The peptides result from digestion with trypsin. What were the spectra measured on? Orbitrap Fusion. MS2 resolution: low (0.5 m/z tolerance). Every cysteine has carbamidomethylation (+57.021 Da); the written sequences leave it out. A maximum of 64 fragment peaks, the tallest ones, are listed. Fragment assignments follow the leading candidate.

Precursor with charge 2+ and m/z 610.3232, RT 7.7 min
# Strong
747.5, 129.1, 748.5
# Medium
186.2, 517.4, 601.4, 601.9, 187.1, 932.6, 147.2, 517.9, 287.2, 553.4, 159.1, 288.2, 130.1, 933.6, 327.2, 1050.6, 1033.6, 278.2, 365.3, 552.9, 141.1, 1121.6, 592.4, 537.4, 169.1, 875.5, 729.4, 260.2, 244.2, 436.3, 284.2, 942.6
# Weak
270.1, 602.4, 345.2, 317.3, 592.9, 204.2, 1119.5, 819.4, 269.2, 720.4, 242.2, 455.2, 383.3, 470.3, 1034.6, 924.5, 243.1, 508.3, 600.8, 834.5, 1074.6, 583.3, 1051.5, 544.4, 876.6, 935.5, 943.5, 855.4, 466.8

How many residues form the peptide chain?
Peptide length = 12 residues.

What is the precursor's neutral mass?
It comes to 1218.632 Da, via (m/z − 1.00728) × 2.

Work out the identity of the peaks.
147.2: y1 +K, 278.2: y2 +M, 365.3: y3 +S, 436.3: y4 +A, 537.4: y5 +T, 747.5: y7 +PL, 875.5: y8 +K, 932.6: y9 +G, 466.8: y9(2+), 1033.6: y10 +T, 517.4: y10(2+), 552.9: y11(2+) +A, 187.1: b2 +DA, 288.2: b3 +T, 345.2: b4 +G, 855.4: b9, 942.6: b10 +S, 129.1: y1-H2O, 729.4: y7-H2O, 169.1: b2-H2O, 270.1: b3-H2O, 327.2: b4-H2O, 455.2: b5-H2O, 924.5: b10-H2O, 159.1: a2, 601.4: parent-H2O(2+), 748.5: y7 M+1, 876.6: y8 M+1, 933.6: y9 M+1, 943.5: b10 M+1, 1034.6: y10 M+1

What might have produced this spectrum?
DATGKPLTASMK 99%

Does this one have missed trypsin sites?
No.

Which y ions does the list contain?
y1, y2, y3, y4, y5, y7, y8, y9, y10 and y11.